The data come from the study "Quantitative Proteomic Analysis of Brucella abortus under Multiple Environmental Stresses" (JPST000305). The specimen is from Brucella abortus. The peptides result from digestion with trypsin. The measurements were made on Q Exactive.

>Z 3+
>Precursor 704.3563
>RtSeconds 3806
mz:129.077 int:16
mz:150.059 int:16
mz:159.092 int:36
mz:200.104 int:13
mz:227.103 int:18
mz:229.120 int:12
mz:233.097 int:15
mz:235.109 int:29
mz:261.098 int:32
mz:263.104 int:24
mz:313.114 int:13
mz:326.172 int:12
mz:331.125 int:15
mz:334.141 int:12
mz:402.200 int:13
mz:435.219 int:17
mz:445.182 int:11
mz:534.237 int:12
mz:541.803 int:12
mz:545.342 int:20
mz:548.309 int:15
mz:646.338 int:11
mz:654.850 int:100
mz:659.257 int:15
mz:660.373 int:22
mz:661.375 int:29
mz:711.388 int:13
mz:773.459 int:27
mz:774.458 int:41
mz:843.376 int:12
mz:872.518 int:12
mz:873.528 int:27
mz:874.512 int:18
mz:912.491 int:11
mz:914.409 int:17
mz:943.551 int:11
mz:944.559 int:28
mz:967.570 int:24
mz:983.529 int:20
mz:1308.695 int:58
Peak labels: 435.219 y5, 548.309 y6, 912.491 y9, 983.529 y10, 541.803 y11²⁺, 1308.695 y13, 654.850 y13²⁺, 711.388 y14²⁺, 331.125 b4, 646.338 y13-NH3²⁺, 313.114 b4-H2O, 326.172 int PEV
Best candidate: AGSDVEMIPEVANHLISSGGK [90%]
PTMs: none | Calculated mass: 2110.0365 Da | Cleavages seen: 8 of 20 | Protein: Octaprenyl diphosphate synthase (BruAb1_0424, Q57EW4) | Protein positions: 39-59 | Residues the ladder does not order: A1-D4, V5-M7, P9-E10, N13-L15, S17-K21